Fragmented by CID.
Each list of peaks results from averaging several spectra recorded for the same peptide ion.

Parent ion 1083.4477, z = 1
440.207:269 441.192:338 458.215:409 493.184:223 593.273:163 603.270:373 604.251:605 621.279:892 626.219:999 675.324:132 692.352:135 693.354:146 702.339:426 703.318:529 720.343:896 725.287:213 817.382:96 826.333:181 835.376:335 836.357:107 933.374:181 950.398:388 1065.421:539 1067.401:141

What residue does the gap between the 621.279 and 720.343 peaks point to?
The residue mass of valine (V) is 99.068, which matches the gap of 99.064.

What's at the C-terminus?
Aspartate, i.e. D.

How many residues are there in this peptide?
The peptide is 9 residues long.

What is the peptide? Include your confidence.
QETVYVDDD
Probability: 0.99

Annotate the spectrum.
440.21: b4-18; 441.19: b4-17; 458.22: b4; 493.18: YVDD internal; 603.27: b5-18; 604.25: b5-17; 621.28: b5; 626.22: y5; 692.35: a6; 702.34: b6-18; 703.32: b6-17; 720.34: b6; 725.29: y6; 826.33: y7; 835.38: b7; 933.37: b8-17; 950.40: b8; 1065.42: prec-18

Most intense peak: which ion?
The peak at m/z 626.219 is assigned to y5, which represents the last 5 residues (YVDDD), charge 1+.

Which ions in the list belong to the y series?
y5, y6 and y7.

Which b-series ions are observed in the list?
b4, b5, b6, b7 and b8.

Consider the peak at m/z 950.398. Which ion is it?
It is b8 at m/z 950.398: the first 8 residues (QETVYVDD), charge 1+.